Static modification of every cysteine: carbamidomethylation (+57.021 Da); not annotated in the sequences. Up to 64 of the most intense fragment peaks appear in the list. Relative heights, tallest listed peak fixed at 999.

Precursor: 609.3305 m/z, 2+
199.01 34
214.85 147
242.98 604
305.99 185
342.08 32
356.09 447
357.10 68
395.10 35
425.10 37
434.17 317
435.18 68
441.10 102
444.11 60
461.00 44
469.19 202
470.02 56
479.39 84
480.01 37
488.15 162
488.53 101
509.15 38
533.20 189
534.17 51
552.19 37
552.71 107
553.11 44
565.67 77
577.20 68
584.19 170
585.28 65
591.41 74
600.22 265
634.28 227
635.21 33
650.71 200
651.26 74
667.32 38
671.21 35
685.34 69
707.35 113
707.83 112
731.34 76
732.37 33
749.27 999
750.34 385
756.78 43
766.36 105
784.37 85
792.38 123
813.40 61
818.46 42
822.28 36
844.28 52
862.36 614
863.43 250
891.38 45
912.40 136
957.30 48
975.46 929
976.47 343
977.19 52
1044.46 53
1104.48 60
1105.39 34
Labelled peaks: y2 (305.99) | y3 (434.17) | y4 (533.20) | y5 (634.28) | y6 (749.27) | y7 (862.36) | y8 (975.46) | y8++ (488.15) | y9 (1104.48) | y9++ (552.71) | b2 (242.98) | b3 (356.09) | b4 (469.19) | b5 (584.19) | b6 (685.34) | b7 (784.37) | b8 (912.40) | y6-H2O (731.34) | y7-H2O (844.28) | y8-H2O++ (479.39) | b6-H2O (667.32) | b7-H2O (766.36) | parent-H2O++ (600.22) | b3 iso1 (357.10) | y3 iso1 (435.18) | b4 iso1 (470.02) | y4 iso1 (534.17) | b5 iso1 (585.28) | y5 iso1 (635.21) | y6-H2O iso1 (732.37) | y6 iso1 (750.34) | y7 iso1 (863.43) | y8 iso1 (976.47) | y9 iso1 (1105.39)
Proposed sequence: IELLDTVQMR
Assignment confidence: confident, 99%
Monoisotopic mass: 1216.6486 Da
Precursor mass error: -1.7 ppm
Explained intensity: 79%
Bonds covered: 8 of 9
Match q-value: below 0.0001
Measured neutral mass: 1216.646 Da

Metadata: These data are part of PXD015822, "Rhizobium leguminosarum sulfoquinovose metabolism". The specimen is from Rhizobium cf. leguminosarum. Sample details: material: whole cell lysate; treatment: sulfoquinovose. Proteins were cut into peptides with trypsin. Recorded with CID fragmentation (instrument: LTQ Orbitrap Elite). Fragment masses are of low resolution, good to about 0.5 m/z.